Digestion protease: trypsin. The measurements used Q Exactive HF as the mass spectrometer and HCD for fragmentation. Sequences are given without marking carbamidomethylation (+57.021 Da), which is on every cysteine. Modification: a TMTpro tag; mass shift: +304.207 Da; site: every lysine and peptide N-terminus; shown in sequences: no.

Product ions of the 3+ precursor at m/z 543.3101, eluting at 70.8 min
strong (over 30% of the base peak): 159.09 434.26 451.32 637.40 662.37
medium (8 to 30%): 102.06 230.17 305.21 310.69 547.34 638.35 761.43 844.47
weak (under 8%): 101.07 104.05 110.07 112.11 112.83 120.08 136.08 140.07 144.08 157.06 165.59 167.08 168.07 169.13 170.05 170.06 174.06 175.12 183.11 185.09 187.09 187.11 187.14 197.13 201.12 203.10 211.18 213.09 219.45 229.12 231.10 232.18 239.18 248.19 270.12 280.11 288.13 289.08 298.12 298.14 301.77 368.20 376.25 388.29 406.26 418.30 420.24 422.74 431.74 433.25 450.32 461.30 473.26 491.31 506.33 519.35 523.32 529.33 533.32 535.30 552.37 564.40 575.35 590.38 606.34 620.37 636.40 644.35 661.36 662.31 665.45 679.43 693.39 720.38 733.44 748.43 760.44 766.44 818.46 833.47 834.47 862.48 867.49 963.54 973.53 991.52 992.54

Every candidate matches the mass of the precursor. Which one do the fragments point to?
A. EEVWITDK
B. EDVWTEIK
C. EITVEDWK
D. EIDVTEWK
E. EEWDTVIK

Best fit: D

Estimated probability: 0.99
Annotation:
  662.37 b3
  451.32 y1
  159.09 imm W
  434.26 b1
  637.40 y2
  761.43 b4
  547.34 b2
  102.06 imm E
  310.69 y2-NH3 2+
  305.21 whole tag
  844.47 b5-H2O
  766.44 y3
  203.10 int TE-CO
  862.48 b5
  183.11 int VT-H2O
  231.10 int TE
  991.52 b6
  748.43 y3-H2O
  406.26 a1
  733.44 a4
  213.09 int TE-H2O
  201.12 int VT
  519.35 a2
  229.12 int ID
  867.49 y4
  644.35 b3-H2O
  620.37 y2-NH3
  529.33 b2-H2O
Apparently also in the isolation window: ETANLLDIK, 3+, precursor 542.33. Ions: b2 535.30, y2 564.40, b3 606.34, y3 679.43, b4 720.38, b5 833.47